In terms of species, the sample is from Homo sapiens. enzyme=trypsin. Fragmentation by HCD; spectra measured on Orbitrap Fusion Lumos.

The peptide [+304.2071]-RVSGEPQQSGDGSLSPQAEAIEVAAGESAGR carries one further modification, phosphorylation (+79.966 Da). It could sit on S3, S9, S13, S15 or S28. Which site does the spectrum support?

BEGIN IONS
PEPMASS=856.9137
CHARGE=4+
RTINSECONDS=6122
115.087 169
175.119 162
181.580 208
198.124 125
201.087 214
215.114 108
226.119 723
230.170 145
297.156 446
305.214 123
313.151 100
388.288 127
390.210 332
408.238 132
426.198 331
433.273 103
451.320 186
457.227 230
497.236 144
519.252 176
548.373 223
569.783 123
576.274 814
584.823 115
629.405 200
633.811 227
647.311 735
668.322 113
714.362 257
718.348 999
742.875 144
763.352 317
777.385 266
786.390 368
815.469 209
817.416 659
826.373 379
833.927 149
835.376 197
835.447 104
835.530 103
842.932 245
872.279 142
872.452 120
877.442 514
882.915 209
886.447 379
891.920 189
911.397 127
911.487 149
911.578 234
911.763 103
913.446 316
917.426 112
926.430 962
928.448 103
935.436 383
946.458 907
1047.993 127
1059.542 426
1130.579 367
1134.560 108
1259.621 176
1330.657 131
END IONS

It is on S3, making the peptide [+304.2071]-RVS[+79.9663]GEPQQSGDGSLSPQAEAIEVAAGESAGR. The modification must be on S3, not on S9, to fit b5(2+) at 457.227, b7(2+) at 569.783 and b8(2+) at 633.811. Putting the modification on S3 matches b5(2+) at 457.227, b11(2+) at 763.352 and b5 at 913.446; putting it on S13 does not. Take b5(2+) at 457.227, b11(2+) at 763.352 and b5 at 913.446: this evidence fits S3 and not S15.

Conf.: 0.99
Ions assigned: y1 at 175.12, y4 at 390.21, y5 at 519.25, y6 at 576.27, y7 at 647.31, y8 at 718.35, y9 at 817.42, y10 at 946.46, y11 at 1059.54, y12 at 1130.58, y13 at 1259.62, y14 at 1330.66, b5 at 913.45, b5(2+) at 457.23, b7(2+) at 569.78, b8(2+) at 633.81, b11(2+) at 763.35, b13(2+) at 835.38, b14(2+) at 891.92, b15(2+) at 935.44, b17(2+) at 1047.99, y2-NH3 at 215.11, y10-H2O at 928.45, b3-H3PO4 at 629.41, b5-H3PO4 at 815.47, b5-H3PO4(2+) at 408.24, b6-NH3(2+) at 497.24, b8-H3PO4(2+) at 584.82, b9-H2O(2+) at 668.32, b11-H3PO4(2+) at 714.36, b12-H3PO4(2+) at 742.88, b13-H3PO4(2+) at 786.39, b13-H2O(2+) at 826.37, b14-H3PO4(2+) at 842.93, b14-H2O(2+) at 882.92, b15-H3PO4(2+) at 886.45, b15-H2O(2+) at 926.43, b20-H3PO4(2+) at 1134.56, int PQ-CO at 198.12, int AE at 201.09, int PQ at 226.12, int PQA at 297.16, int SPQ at 313.15, int PQAE at 426.20, whole tag at 305.21